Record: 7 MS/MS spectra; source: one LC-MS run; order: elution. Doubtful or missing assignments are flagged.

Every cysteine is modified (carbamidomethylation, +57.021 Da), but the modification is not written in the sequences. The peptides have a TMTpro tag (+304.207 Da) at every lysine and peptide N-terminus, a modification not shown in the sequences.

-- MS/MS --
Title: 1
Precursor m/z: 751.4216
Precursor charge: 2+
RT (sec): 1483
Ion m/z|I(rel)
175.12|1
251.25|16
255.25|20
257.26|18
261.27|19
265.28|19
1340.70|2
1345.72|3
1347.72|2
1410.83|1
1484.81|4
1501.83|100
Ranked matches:
1. KNASCGTR (prob. 0.60)
Observed mass: 1500.829 Da
Marked peaks:
y1: 175.12
p: 1501.83

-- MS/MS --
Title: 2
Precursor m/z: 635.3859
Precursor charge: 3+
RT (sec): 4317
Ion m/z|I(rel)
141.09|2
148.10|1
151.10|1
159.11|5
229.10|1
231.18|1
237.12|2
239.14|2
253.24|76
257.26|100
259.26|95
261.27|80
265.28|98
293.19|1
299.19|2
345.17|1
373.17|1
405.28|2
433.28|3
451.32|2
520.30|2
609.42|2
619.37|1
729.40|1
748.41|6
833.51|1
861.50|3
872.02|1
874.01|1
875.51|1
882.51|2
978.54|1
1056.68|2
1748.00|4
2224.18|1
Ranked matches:
1. QSVELCKK (prob. 0.90)
PTMs: only the fixed ones
Mass error: -1.3 ppm
Observed mass: 1903.136 Da
Marked peaks:
y1: 451.32
b1: 433.28
b2: 520.30
b3: 619.37
b4: 748.41
b5: 861.50
a1: 405.28

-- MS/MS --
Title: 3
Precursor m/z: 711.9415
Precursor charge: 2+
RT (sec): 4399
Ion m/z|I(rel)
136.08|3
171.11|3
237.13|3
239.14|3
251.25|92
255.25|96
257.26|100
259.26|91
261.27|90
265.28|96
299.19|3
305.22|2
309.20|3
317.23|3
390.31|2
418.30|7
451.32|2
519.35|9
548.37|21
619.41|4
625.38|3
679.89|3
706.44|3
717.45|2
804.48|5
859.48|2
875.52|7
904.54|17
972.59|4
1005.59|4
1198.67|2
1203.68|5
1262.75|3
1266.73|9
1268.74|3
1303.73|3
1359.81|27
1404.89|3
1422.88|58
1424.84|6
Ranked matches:
1. ITPTSAPK (prob. 0.90)
PTMs: only the fixed ones
Mass error: -3.8 ppm
Observed mass: 1421.868 Da
Marked peaks:
y1: 451.32
y2: 548.37
y3: 619.41
y4: 706.44
y6: 904.54
y7: 1005.59
b1: 418.30
b2: 519.35
b4: 717.45
b5: 804.48
b6: 875.52
a1: 390.31
p: 1422.88
whole tag: 305.22

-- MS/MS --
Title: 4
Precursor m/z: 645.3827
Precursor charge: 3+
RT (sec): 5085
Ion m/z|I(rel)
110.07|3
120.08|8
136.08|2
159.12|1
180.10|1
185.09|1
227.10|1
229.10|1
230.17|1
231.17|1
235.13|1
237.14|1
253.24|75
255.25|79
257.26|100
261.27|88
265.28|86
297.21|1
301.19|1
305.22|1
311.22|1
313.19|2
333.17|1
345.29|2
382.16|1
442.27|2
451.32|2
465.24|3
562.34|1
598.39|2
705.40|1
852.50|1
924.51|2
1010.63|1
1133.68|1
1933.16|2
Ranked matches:
1. CIKPNDFK (prob. 0.90)
PTMs: only the fixed ones
Mass error: -0.7 ppm
Observed mass: 1933.126 Da
Marked peaks:
y1: 451.32
y2: 598.39
y5: 924.51
b1: 465.24
b3: 1010.63
imm F: 120.08

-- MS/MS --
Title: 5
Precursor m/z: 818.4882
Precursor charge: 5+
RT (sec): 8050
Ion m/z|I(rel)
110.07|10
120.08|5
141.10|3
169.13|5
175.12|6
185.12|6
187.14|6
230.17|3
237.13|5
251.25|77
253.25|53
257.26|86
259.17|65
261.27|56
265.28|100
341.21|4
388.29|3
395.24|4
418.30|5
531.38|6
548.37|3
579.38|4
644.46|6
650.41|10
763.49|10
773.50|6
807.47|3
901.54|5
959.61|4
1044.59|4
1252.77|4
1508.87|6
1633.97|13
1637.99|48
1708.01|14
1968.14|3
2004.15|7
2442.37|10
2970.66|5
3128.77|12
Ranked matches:
1. LILEQMQKDPQALSEHLKNPVIAQK (prob. 0.90)
PTMs: only the fixed ones
Mass error: +1.8 ppm
Observed mass: 4087.405 Da
Marked peaks:
y2: 579.38
y3: 650.41
y4: 763.49
y6: 959.61
b1: 418.30
b2: 531.38
b3: 644.46
b4: 773.50
b9: 1708.01
b12: 2004.15
imm H: 110.07

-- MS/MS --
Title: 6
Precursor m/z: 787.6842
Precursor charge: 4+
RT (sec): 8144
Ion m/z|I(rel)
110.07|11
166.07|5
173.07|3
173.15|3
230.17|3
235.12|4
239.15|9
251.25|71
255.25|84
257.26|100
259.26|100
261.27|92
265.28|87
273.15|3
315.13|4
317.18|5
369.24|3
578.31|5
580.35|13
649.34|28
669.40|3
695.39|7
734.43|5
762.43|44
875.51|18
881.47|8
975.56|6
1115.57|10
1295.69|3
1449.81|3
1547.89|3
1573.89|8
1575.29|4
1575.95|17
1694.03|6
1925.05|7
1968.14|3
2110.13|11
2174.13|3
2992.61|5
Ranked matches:
1. TDGALLVNAM(ox)FFKPHWDEK (prob. 0.99)
PTMs: oxidation on M10
Mass error: +1.0 ppm
Observed mass: 3146.708 Da
Marked peaks:
y3: 695.39
y4: 881.47
y6: 1115.57
y7: 1547.89
y12: 2174.13
b3: 578.31
b4: 649.34
b5: 762.43
b6: 875.51
y10-CH4SO: 1925.05
y12-CH4SO: 2110.13
a5: 734.43
imm H: 110.07

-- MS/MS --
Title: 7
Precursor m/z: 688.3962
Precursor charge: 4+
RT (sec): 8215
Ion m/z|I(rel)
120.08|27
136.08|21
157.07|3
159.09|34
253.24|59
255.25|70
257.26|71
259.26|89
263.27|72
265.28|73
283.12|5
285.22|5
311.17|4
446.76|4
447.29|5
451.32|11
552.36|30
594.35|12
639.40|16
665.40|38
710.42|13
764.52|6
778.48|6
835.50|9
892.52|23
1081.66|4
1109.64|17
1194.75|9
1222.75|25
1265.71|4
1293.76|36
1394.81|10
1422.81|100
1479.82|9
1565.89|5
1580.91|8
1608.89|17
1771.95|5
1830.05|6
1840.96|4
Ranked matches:
1. KEENLAEWYSQVITK (prob. 0.99)
PTMs: only the fixed ones
Mass error: +3.1 ppm
Observed mass: 2749.556 Da
Marked peaks:
y1: 451.32
y2: 552.36
y4: 764.52
b4: 1109.64
b6: 1293.76
b7: 1422.81
b8: 1608.89
b9: 1771.95
b10-H2O: 1840.96
a7: 1394.81
imm Y: 136.08
imm W: 159.09
Likely also present: AAFALGGLGSGFASTK (3+), giving b2 447.29, b3 594.35, y3 639.40, b5 778.48, b6 835.50, b7 892.52

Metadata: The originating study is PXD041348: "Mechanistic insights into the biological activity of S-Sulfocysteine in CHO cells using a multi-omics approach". Organism of origin: Cricetulus griseus. Sample conditions: run type: fraction series; strain: CHO-K1 GS; material: cells; extract: tryptic peptides, high pH reversed-phase fraction; fraction: fraction 4. Digestion was done with trypsin. Spectrometer: timsTOF Pro.